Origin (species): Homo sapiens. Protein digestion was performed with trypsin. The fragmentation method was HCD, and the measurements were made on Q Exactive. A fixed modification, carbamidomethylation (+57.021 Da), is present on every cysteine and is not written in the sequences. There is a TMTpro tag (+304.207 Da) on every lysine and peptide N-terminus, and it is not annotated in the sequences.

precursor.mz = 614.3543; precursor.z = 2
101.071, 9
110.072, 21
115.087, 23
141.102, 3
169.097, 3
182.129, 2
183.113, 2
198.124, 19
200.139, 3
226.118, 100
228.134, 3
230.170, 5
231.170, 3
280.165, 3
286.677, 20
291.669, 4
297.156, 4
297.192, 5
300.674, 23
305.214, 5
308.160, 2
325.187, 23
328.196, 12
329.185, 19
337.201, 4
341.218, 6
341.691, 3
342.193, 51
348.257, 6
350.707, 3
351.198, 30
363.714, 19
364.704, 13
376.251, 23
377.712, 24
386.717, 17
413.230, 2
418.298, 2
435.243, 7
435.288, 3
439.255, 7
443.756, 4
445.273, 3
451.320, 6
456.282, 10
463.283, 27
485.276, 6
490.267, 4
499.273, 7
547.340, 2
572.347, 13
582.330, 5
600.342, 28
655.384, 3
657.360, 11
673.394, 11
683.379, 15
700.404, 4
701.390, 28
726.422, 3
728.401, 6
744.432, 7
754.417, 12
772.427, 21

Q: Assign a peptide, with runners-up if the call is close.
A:
1. ASHTAPQVL	0.99

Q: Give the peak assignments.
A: int(PQ) 226.118 | b4-H2O^2 342.193 | b4^2 351.198 | b3 600.342 | b4 701.390 | b2 463.283 | b5-H2O^2 377.712 | int(PQV) 325.187 | b1 376.251 | b5 772.427 | immonium H 110.072 | int(PQ-CO) 198.124 | b5^2 386.717 | b4-H2O 683.379 | a3 572.347 | b5-H2O 754.417 | a4 673.394 | y4 456.282 | immonium Q 101.071 | a5 744.432 | b7^2 499.273 | b6^2 435.243 | y4-NH3 439.255 | a1 348.257 | y3-H2O 341.218 | intact tag 305.214 | b3-H2O 582.330 | b7-H2O^2 490.267 | int(APQ) 297.156 | b2-H2O 445.273 | int(AP) 169.097 | int(QV-CO) 200.139 | int(QV) 228.134 | a2 435.288 | int(AP-CO) 141.102 | y2 231.170

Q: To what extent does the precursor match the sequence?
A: theoretical_mz=614.3545; error=-0.3 ppm.

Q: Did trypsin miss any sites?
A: No.